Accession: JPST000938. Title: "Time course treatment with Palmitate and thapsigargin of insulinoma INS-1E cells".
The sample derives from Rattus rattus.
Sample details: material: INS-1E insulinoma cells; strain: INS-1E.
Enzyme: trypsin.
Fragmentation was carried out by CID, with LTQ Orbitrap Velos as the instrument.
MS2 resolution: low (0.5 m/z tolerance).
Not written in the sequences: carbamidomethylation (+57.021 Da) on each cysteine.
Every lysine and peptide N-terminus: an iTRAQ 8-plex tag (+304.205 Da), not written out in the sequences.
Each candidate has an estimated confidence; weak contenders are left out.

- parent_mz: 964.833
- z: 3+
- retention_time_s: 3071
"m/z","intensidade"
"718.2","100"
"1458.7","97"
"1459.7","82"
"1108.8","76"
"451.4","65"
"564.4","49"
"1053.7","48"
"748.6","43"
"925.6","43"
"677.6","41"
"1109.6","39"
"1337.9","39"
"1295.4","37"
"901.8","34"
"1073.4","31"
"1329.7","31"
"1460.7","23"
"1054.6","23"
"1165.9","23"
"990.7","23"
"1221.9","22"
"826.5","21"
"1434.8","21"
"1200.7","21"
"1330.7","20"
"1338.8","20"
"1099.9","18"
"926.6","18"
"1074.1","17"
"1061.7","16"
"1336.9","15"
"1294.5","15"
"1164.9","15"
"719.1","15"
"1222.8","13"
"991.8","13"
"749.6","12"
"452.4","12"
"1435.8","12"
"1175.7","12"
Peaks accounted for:
| m/z | ion |
|---|---|
| 451.4 | y1 +K |
| 564.4 | y2 +L |
| 677.6 | y3 +L |
| 748.6 | y4 +A |
| 990.7 | y6 +NQ |
| 1061.7 | y7 +A |
| 1337.9 | y9 +EM(ox) |
| 1434.8 | y10 +P |
| 718.2 | y10++ |
| 826.5 | b5 |
| 925.6 | b6 +V |
| 1053.7 | b7 +Q |
| 1200.7 | b8 +F |
| 1329.7 | b9 +E |
| 1458.7 | b10 +E |
| 1073.4 | b16++ |
| 1108.8 | b17++ +A |
| 1221.9 | b19++ +LL |
| 452.4 | y1 M+1 |
| 749.6 | y4 M+1 |
| 926.6 | b6 M+1 |
| 991.8 | y6 M+1 |
| 1054.6 | b7 M+1 |
| 1330.7 | b9 M+1 |
| 1338.8 | y9 M+1 |
| 1435.8 | y10 M+1 |
| 1459.7 | b10 M+1 |
Candidate peptides:
#1 TGEAYVQFEEPEM(ox)ANQALLK (confidence 99%)
PTMs: oxidation on M13; Formula: C114[13C]14H202N30[15N]2O41S; Monoisotopic mass: 2891.4836 Da; Share of listed intensity explained: 78%; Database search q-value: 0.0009; Protein: G-rich sequence factor 1 (Grsf1, A0A8I6G4I5); Position in protein: 435-454; Precursor neutral mass: 2891.477 Da; Stretches of unproven order: T1-Y5, E12-M13, N15-Q16